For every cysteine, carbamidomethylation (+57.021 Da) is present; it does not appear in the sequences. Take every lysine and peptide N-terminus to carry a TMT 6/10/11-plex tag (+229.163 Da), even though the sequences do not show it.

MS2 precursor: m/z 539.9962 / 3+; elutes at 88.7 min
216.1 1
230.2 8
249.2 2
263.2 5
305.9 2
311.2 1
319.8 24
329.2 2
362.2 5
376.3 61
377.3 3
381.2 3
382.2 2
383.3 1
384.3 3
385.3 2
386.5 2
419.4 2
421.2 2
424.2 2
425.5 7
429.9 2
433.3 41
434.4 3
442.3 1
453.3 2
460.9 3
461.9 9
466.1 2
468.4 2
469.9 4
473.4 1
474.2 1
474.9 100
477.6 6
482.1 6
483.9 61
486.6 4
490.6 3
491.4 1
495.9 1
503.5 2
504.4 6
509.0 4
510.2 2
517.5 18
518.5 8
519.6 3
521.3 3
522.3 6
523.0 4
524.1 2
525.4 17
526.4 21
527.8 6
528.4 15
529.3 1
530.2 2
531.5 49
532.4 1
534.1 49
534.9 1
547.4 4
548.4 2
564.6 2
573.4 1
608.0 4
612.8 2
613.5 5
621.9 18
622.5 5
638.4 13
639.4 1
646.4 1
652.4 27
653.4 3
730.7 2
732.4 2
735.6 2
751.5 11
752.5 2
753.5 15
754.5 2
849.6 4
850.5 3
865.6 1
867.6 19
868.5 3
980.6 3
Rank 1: ASHLLNTLYK
Posterior probability: 99%
Modifications: only the fixed ones
Molecular formula: C69[13C]8H126N16[15N]2O19
Calculated monoisotopic mass: 1616.9656 Da
Error: +0.7 ppm
Backbone bonds with an ion: 6 of 9
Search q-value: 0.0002
Measured neutral mass: 1616.967 Da
Identified fragments:
263.2	b3(2+)
319.8	b4(2+)
376.3	y1
433.3	b6(2+)
474.9	b7-H2O(2+)
483.9	b7(2+)
521.3	y2-H2O
525.4	b3
531.5	b8-H2O(2+)
534.1	p-H2O(3+)
547.4	y7(2+)
621.9	b9(2+)
638.4	b4
639.4	b4 13C
652.4	y3
653.4	y3 13C
735.6	y4-H2O
751.5	b5
752.5	b5 13C
753.5	y4
754.5	y4 13C
867.6	y5
868.5	y5 13C
980.6	y6

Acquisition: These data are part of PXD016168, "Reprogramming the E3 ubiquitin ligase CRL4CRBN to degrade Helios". In terms of species, the sample is from Homo sapiens. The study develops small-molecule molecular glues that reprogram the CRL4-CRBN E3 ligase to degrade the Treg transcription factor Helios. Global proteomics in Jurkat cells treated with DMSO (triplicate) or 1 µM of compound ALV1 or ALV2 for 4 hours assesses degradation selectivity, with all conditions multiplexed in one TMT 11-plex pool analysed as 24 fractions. Conditions of this sample: run type: fraction series; strain: Jurkat; material: cells; health: T-cell acute lymphoblastic leukemia cell line; time: 4 hours; tmt channels: vehicle (DMSO) x3, ALV1 1 µM, ALV2 1 µM; fraction: 23. The proteins were cleaved with trypsin. These are CID spectra acquired on Orbitrap Fusion Lumos. The fragment scans are low resolution (about ±0.5 m/z).